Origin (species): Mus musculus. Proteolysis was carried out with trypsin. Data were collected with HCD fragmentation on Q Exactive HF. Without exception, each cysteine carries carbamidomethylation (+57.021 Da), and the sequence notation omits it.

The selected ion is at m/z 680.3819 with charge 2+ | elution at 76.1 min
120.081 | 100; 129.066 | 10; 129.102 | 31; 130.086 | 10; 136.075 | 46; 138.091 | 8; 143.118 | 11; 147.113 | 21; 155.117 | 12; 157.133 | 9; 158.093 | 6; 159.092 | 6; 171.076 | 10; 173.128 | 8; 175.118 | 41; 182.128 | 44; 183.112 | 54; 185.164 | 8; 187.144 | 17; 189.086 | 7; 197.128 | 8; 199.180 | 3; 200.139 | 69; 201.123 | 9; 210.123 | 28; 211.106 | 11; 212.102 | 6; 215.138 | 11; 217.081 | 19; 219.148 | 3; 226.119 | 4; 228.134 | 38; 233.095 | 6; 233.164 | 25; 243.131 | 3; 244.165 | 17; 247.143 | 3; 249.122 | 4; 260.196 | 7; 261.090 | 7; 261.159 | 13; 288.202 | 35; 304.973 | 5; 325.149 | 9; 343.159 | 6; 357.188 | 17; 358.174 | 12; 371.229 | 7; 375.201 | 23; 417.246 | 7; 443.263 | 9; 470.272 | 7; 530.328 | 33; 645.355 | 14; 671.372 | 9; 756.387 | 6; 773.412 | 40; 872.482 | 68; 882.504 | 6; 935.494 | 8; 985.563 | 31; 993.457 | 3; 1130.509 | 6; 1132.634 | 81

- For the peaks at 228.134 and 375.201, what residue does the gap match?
  A difference of 147.067 is observed; it matches phenylalanine (F), residue mass 147.068.

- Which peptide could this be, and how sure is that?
  QVFIVQDLEIR, firm

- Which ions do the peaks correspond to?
  immonium F at 120.081, y9 at 1132.634, a2 at 200.139, y7 at 872.482, y1 at 175.118, y6 at 773.412, b2 at 228.134, y2 at 288.202, y4 at 530.328, y8 at 985.563, b2-H2O at 210.123, FI-CO internal at 233.164, b3 at 375.201, b3-H2O at 357.188, y5 at 645.355, FI internal at 261.159, b3-NH3 at 358.174, b2-NH3 at 211.106, LE-CO internal at 215.138, parent-H2O²⁺ at 671.372, b4-H2O at 470.272, y3 at 417.246, y6-NH3 at 756.387, VQD internal at 343.159, y1-NH3 at 158.093, VF internal at 247.143, VF-CO internal at 219.148, LE internal at 243.131

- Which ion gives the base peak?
  m/z 120.081, ion immonium F, the immonium ion of phenylalanine.

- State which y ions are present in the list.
  y1, y2, y3, y4, y5, y6, y7, y8 and y9.

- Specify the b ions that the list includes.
  b2 and b3.